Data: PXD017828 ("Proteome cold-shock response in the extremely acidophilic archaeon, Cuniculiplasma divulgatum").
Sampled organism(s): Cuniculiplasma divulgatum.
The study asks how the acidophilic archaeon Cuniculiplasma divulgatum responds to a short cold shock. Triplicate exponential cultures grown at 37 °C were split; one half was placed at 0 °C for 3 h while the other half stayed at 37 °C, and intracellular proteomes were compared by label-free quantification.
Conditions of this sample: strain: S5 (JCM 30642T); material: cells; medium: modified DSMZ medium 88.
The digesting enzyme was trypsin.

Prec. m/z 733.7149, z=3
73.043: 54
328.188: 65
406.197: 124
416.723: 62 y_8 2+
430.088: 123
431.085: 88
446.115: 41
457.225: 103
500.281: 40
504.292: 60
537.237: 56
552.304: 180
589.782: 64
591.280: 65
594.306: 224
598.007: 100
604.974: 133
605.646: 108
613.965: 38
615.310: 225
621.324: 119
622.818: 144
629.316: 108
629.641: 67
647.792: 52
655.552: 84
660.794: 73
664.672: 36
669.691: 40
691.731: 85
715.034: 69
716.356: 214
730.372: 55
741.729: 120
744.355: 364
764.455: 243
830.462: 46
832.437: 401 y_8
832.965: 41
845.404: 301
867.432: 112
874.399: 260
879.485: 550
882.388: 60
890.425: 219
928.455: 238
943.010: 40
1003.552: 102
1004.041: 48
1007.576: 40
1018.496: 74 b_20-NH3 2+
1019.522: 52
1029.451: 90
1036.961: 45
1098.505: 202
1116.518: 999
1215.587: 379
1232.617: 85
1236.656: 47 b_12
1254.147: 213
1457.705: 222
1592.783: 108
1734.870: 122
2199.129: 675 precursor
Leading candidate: LTIASHLDAISNMPVASTTEK
Chance of being right: 0.60
Next best: another sequence or form, 0.40